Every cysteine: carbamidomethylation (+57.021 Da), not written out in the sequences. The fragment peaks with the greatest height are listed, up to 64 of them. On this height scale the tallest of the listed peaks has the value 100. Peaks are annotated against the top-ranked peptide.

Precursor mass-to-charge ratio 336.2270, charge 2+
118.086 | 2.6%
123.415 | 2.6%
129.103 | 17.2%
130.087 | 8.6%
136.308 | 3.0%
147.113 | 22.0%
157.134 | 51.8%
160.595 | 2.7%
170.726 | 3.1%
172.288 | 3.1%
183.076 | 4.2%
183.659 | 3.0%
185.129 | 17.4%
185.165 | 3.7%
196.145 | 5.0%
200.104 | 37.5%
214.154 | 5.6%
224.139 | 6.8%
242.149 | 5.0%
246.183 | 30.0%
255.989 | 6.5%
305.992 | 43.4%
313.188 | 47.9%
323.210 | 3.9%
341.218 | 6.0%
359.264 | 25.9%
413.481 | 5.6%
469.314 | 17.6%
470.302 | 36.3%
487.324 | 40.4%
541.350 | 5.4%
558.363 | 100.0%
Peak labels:
y1-H2O: 129.103
y1-NH3: 130.087
y1: 147.113
a2: 157.134
b2: 185.129
int. AQ: 200.104
int. QL-CO: 214.154
int. QL: 242.149
y2: 246.183
b3: 313.188
int. QLV: 341.218
y3: 359.264
y4-H2O: 469.314
y4-NH3: 470.302
y4: 487.324
y5: 558.363
Sequence: LAQLVK, probability 85%; or IAQLVK, probability 10%
PTMs: none
Precursor error: +2.5 ppm
Bond coverage: 5 of 5
Residues the ladder does not order: none

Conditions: The analysed material came from Homo sapiens. Fragment ions were generated by HCD.